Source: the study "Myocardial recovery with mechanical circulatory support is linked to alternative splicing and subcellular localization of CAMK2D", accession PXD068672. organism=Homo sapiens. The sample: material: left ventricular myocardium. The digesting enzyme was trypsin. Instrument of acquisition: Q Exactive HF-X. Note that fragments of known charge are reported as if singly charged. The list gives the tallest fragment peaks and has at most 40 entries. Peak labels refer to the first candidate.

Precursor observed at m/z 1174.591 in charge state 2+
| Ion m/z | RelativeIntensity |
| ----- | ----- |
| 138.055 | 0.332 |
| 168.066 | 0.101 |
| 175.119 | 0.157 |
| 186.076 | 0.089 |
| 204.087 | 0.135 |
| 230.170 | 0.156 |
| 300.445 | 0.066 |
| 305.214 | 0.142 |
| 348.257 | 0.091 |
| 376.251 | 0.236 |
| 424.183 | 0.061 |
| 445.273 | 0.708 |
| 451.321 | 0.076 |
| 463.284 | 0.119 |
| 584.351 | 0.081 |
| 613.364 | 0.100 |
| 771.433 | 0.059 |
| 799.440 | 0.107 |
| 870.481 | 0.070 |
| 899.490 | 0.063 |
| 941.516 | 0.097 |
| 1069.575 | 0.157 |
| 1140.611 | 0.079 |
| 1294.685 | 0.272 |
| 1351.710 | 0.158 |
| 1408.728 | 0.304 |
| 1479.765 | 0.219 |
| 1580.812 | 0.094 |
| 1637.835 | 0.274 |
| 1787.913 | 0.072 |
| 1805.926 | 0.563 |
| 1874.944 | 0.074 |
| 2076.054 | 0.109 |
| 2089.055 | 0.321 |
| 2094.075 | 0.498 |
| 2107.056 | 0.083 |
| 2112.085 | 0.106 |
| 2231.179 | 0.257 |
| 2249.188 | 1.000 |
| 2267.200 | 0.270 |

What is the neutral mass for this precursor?
The value is 2347.167 Da, the product of (m/z − 1.00728) and 2.

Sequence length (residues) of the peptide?
25 residues.

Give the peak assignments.
175.119 y1 | 584.351 y6 | 799.440 y9 | 870.481 y10 | 941.516 y11 | 1069.575 y13 | 1140.611 y14 | 1294.685 y16 | 1351.710 y17 | 1408.728 y18 | 1479.765 y19 | 1580.812 y20 | 1637.835 y21 | 1805.926 y23 | 376.251 b1 | 1787.913 y23-H2O | 1874.944 y24-H3PO4 | 445.273 b2-H3PO4 | 613.364 b4-H3PO4 | 771.433 b6-H3PO4 | 899.490 b8-H3PO4 | 348.257 a1 | 305.214 cleaved tag

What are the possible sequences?
(+304.21)-AS(+79.97)PAGTAGGPGAGAAAGGTGPLAAR [99%]

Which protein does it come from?
Transcription initiation factor TFIID subunit 10 (TAF10, Q12962), residues 43 to 67.

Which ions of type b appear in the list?
b1.

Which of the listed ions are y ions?
y1, y6, y9, y10, y11, y13, y14, y16, y17, y18, y19, y20, y21 and y23.

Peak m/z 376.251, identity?
The m/z 376.251 peak is b1, meaning the first residue (A), charge 1+.